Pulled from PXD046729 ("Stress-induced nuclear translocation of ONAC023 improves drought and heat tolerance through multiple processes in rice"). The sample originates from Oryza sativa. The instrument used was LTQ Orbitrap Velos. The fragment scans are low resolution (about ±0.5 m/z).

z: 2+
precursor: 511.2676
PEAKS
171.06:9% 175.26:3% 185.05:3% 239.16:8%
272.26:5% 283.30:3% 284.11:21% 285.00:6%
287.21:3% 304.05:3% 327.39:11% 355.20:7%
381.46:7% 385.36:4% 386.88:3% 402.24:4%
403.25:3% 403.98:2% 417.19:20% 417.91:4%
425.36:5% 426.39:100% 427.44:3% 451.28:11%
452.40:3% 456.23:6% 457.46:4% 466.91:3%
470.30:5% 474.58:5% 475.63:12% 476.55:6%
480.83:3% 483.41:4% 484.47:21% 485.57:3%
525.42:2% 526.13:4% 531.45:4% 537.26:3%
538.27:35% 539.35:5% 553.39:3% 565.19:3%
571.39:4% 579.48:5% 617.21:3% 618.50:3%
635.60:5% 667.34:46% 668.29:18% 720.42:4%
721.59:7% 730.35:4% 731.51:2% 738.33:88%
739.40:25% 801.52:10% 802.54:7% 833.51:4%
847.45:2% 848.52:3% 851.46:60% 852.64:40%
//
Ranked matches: {"K(+42.01)LTVM(+15.99)DTR": "85%", "(+42.01)-KLTVM(+15.99)DTR": "10%"}
The doubt is over which residue is modified.
Modified residues: acetylation on K1 and oxidation on M5; Elemental formula: C42H76N12O15S; Monoisotopic mass: 1020.5274 Da; Share of listed intensity explained: 60%; Cleavages seen: 5 of 7; Stretches of unproven order: M5-T7
Fragment assignments for the first candidate: {"y1": 175.26, "b2": 284.11, "b3": 385.36, "y7-H2O++": 417.19, "y7++": 426.39, "b4": 484.47, "b4 iso1": 485.57, "y4": 538.27, "y4 iso1": 539.35, "y6-H2O": 720.42, "y6": 738.33, "y6 iso1": 739.40, "y7-H2O": 833.51, "b7": 847.45, "y7": 851.46, "y7 iso1": 852.64}